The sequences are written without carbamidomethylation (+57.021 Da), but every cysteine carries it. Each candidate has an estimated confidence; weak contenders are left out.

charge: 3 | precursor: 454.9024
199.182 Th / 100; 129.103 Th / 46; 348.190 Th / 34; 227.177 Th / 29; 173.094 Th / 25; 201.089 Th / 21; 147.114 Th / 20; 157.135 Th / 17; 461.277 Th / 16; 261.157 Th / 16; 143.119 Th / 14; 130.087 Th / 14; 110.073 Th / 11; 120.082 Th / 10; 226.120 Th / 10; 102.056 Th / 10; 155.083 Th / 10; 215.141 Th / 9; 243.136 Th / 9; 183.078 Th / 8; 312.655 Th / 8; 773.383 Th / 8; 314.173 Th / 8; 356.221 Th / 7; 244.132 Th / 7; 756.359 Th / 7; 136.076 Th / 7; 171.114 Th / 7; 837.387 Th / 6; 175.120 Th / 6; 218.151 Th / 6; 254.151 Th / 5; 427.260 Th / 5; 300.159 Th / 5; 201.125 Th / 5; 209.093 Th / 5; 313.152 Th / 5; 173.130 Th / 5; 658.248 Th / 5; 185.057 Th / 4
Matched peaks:
y1 +K	147.11
y2 +N	261.16
y3 +S	348.19
y4 +L	461.28
y7 +DNM[+15.9949]	837.39
b2 +LI	227.18
b3 +E	356.22
b4 +A	427.26
y1-H2O	129.10
y1-NH3	130.09
y2-NH3	244.13
y7-CH4SO	773.38
a2	199.18
AV-CO internal	143.12
AV internal	171.11
EA-CO internal	173.09
LS-CO internal	173.13
EA-H2O internal	183.08
EA internal	201.09
LS internal	201.13
IE-CO internal	215.14
IE internal	243.14
EAV internal	300.16
IEA internal	314.17
imm. E	102.06
Leading candidate: LIEAVDNM[+15.9949]LSNK
ID confidence: confident, 99%
Elemental formula: C57H99N15O21S
Calculated mass: 1361.6861 Da
Intensity explained: 79%
Backbone bonds with an ion: 8 of 11
Source protein: EH domain-containing protein 4 (EHD4, Q9H223)
Position in protein: 381-392
Neutral mass: 1361.685 Da
Order not shown by the fragments: D6-M8

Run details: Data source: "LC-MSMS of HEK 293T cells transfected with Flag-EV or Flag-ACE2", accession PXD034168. Organism(s): Homo sapiens. Sample conditions: strain: HEK293T; material: cell lysate; genotype: Flag empty vector; treatment: bait: none (Flag empty vector control); extract: anti-FLAG M2 immunoprecipitation, whole gel lane. Peptides were generated by digestion with trypsin. Measured on Q Exactive HF (HCD).